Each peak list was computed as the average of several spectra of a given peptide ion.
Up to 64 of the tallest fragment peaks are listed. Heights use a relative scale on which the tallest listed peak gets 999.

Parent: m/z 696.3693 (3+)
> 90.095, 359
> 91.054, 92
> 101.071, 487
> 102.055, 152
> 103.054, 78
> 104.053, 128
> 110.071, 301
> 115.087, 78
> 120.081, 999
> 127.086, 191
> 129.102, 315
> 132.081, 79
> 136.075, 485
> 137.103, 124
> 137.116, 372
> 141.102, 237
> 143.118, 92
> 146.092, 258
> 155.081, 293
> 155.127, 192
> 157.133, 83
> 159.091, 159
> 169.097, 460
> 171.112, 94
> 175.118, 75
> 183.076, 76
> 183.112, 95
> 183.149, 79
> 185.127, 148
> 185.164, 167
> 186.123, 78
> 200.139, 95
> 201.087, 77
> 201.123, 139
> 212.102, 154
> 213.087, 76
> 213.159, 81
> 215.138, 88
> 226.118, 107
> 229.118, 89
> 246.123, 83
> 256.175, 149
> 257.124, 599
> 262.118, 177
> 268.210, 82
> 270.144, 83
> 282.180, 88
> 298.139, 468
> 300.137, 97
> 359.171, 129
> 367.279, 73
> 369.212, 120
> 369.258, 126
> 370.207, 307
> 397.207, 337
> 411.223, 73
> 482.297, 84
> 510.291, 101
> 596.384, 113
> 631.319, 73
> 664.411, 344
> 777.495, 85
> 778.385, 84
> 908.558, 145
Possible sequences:
- GPMSSLYGSDALGGVVNIITK(+8), probability 0.90
Mods: a heavy SILAC label on K21 | Elemental formula: C85[13C]6H151N21[15N]2O30S | Calculated mass: 2086.0860 Da | Cleavages seen: 6 of 20 | From protein: Colicin I receptor (cirA, P17315) | Position in protein: 138-158 | Protein's organism: Escherichia coli | Residues whose order the peaks leave open: G1-P2, M3-L12, G13-V16, N17-I18
What each peak is: 136.075 immonium Y | 137.116 y1-H2O | 370.207 int. GVVN | 155.081 b2 | 155.127 y1 | 127.086 a2 | 256.175 y2 | 908.558 y9 | 104.053 immonium M | 369.258 y3 | 596.384 y5 | 777.495 y7-NH3

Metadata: Organism: Escherichia coli. Dissociation method: HCD.